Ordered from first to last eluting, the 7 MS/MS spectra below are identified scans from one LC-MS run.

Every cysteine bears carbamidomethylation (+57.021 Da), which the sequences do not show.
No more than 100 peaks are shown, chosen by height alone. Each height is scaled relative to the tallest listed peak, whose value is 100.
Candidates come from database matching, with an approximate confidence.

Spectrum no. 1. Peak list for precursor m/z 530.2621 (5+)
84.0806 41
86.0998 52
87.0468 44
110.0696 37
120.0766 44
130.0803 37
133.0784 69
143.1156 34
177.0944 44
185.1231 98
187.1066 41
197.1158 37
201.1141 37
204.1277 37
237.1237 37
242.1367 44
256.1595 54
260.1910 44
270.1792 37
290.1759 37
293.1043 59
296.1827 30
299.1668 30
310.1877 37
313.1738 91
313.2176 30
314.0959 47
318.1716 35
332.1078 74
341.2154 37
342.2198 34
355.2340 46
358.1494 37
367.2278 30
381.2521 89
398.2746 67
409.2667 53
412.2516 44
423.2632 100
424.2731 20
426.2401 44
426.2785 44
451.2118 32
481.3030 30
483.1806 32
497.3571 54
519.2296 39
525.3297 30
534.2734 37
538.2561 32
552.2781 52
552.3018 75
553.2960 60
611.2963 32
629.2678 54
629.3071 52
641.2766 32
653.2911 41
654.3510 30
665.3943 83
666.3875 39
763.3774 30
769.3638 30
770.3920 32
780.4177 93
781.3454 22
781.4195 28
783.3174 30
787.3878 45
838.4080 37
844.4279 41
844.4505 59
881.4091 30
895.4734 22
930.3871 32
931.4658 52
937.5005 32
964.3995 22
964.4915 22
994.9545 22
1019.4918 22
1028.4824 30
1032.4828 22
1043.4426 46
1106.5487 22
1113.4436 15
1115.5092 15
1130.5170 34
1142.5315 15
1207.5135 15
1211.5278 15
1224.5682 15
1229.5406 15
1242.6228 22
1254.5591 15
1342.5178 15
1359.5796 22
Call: LAALGVVDSEIAHEFNSNDLEYLK, fairly high
Peak assignments: K-NH3 immonium 84.0806; L/I immonium 86.0998; H immonium 110.0696; y3 423.2632; b5 426.2785; b6 525.3297; y4 552.3018; y5 665.3943; y6-NH3 763.3774; y6 780.4177; y6 iso1 781.4195; y14-NH3²⁺ 838.4080; b10-H2O 937.5005; y10-H2O 1224.5682; y10 1242.6228

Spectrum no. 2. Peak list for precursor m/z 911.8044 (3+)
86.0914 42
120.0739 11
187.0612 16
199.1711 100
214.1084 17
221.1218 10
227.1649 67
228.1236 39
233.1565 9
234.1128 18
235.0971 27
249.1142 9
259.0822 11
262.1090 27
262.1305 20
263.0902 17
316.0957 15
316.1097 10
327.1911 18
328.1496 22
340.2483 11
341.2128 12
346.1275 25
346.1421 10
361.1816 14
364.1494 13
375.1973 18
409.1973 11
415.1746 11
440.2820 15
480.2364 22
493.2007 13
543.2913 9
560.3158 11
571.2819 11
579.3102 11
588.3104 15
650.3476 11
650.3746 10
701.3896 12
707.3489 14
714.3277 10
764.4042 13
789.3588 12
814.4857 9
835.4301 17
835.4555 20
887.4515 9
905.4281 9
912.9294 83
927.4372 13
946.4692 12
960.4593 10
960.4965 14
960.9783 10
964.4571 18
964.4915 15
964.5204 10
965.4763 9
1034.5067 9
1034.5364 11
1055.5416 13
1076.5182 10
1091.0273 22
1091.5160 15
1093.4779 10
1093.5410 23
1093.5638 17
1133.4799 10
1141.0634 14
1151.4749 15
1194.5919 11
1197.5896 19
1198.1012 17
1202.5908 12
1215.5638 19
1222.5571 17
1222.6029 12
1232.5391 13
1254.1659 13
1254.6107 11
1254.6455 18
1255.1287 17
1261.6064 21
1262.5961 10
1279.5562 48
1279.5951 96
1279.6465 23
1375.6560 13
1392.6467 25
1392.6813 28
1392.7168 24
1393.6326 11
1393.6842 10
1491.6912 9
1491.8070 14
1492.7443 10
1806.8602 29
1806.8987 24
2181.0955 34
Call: IILNVNFIGEEVLGEEEANARFEK, high
Peak assignments: y5 650.3746; y6 764.4042; b7 814.4857; y7 835.4301; y8-H2O 946.4692; y17²⁺ 960.4593; y8 964.4915; y9-NH3 1076.5182; y19²⁺ 1091.0273; y9 1093.5410; y21²⁺ 1197.5896; y21²⁺ iso1 1198.1012; y10 1222.5571; y11-H2O 1261.6064; y11 1279.5951; y12-NH3 1375.6560; y12 1392.6813; y12 iso1 1393.6842; y16 1806.8602; y19 2181.0955

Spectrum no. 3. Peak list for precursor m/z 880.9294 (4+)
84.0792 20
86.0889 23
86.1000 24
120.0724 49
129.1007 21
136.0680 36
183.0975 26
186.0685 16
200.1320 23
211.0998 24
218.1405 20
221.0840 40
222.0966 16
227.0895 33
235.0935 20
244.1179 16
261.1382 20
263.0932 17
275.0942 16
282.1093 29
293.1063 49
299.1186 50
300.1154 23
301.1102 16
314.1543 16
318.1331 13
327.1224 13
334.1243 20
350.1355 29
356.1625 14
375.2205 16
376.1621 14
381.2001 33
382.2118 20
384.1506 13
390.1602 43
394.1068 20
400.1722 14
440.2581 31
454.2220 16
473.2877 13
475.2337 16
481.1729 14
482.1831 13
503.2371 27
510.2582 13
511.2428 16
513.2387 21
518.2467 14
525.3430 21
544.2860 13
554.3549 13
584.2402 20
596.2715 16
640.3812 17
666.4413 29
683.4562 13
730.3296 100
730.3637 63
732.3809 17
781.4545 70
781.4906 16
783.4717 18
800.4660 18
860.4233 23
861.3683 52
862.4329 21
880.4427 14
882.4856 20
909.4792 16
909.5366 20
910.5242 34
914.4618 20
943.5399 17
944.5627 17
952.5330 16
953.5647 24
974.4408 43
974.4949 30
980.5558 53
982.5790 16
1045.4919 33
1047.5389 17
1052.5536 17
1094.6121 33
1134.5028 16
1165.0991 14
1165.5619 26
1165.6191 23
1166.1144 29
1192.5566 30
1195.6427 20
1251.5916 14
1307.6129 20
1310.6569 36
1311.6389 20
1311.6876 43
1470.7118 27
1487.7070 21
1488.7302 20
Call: RPSVLLDAGANTDCKPEYLIDFALMGYEYAK, fairly high
Peak assignments: y1-H2O 129.1007; internal-GYE 350.1355; b4 440.2581; internal-MGYE 481.1729; y4 510.2582; b6 666.4413; y6 730.3296; b7 781.4545; y7 861.3683; b10 980.5558; y9 1045.4919; b11 1094.6121; b21²⁺ 1165.0991; y10 1192.5566; b12 1195.6427; y11 1307.6129; b13 1310.6569; b14 1470.7118

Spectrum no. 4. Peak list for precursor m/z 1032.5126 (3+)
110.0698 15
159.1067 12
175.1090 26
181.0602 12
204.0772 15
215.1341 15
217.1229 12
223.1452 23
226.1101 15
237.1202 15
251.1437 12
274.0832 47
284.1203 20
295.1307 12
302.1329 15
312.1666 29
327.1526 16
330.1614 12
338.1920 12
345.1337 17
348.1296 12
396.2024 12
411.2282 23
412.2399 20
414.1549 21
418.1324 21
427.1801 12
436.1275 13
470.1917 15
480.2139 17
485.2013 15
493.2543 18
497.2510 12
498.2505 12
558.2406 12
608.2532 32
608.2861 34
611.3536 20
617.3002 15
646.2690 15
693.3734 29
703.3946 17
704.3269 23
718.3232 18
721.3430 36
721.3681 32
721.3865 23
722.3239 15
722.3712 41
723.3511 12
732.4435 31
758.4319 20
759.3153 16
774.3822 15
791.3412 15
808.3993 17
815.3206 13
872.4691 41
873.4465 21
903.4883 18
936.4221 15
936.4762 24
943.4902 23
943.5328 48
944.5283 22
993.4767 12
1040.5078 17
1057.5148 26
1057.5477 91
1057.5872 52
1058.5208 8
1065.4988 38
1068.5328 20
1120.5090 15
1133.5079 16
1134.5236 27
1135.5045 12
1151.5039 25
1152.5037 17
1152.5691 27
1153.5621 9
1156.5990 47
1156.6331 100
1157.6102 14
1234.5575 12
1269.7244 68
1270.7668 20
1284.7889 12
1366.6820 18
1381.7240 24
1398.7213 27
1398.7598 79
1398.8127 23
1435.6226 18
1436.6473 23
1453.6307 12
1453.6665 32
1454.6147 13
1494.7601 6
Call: HIDNQISQESVDSMIEIVNANFSLVHR, high
Peak assignments: H immonium 110.0698; b4 480.2139; b5 608.2861; y5 611.3536; b11-H2O²⁺ 617.3002; a6 693.3734; b6-NH3 704.3269; b13-H2O²⁺ 718.3232; b6 721.3681; y6 758.4319; b7 808.3993; y7 872.4691; b8 936.4762; y8 943.5328; y8 iso1 944.5283; y9-NH3 1040.5078; y9 1057.5477; b9 1065.4988; b10-H2O 1134.5236; b10-NH3 1135.5045; y10 1156.6331; b11-NH3 1234.5575; y11 1269.7244; y12-NH3 1381.7240; y12 1398.7598; b13-H2O 1435.6226; b13-NH3 1436.6473; b13 1453.6665

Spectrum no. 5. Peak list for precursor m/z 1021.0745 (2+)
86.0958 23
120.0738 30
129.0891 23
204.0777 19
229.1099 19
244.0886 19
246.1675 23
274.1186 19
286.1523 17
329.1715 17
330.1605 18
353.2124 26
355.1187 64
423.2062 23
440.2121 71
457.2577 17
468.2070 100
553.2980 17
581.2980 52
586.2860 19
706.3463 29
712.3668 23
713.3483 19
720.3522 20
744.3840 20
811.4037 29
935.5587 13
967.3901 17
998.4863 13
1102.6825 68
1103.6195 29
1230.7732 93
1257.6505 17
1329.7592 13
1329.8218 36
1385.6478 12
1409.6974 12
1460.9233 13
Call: (-17.03)-QGADILMVKPALAYLDIVK, fairly high
Peak assignments: L/I immonium 86.0958; b4 355.1187; a5 440.2121; y4-NH3 457.2577; b5 468.2070; a6 553.2980; b6 581.2980; b8 811.4037; y12 1329.8218

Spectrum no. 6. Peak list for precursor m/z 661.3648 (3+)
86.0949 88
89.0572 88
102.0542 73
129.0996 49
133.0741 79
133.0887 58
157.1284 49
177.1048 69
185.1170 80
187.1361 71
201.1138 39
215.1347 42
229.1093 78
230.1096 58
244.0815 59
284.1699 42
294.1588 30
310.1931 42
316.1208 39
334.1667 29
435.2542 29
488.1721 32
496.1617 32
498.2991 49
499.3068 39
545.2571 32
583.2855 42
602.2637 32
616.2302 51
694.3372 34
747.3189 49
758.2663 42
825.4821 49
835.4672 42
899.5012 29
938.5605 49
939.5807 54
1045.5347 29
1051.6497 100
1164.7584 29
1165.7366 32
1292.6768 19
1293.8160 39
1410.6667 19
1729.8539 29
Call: ALENFNELLIEVVLTHK, fairly high
Peak assignments: L/I immonium 86.0949; E immonium 102.0542; y2 284.1699; y4 498.2991; y7 825.4821; y15²⁺ 899.5012; y8 938.5605; y9 1051.6497

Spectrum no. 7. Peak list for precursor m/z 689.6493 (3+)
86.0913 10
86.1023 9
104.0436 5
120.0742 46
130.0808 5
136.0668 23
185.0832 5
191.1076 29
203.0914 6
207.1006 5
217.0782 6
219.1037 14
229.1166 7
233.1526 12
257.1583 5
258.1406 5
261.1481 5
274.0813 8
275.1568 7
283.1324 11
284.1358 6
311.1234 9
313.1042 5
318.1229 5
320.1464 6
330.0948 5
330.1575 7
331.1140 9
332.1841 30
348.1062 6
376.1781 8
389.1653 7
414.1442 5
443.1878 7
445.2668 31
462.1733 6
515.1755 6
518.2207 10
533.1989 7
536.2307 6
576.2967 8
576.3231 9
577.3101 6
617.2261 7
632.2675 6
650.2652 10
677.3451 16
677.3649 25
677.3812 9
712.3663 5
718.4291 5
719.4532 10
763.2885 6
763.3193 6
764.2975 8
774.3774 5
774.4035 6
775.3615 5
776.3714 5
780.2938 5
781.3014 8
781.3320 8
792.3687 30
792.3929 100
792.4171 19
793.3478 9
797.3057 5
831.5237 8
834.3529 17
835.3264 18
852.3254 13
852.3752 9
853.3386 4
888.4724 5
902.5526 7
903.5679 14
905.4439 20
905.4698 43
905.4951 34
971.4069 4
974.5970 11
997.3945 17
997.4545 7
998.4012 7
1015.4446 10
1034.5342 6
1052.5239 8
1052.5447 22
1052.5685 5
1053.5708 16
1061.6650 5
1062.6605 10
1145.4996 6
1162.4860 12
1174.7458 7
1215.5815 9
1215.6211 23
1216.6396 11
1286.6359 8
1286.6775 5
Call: AFTSENMAYFIDTMLGQK, high
Peak assignments: y2-H2O 257.1583; y2-NH3 258.1406; b5-H2O 518.2207; b5 536.2307; y5 576.3231; b6-H2O 632.2675; b6 650.2652; y6 677.3649; b7-H2O 763.3193; b7-NH3 764.2975; y7-H2O 774.3774; y7-NH3 775.3615; y7-NH3 iso1 776.3714; b7 781.3320; y7 792.3929; b8-H2O 834.3529; b8-NH3 835.3264; y8 905.4698; b9-H2O 997.3945; b9-H2O iso1 998.4012; y9-H2O 1034.5342; y9 1052.5447; b10 1162.4860; y10 1215.6211; y11 1286.6359

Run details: Sample details: organism: Helicobacter pylori. Proteins were cut into peptides with trypsin.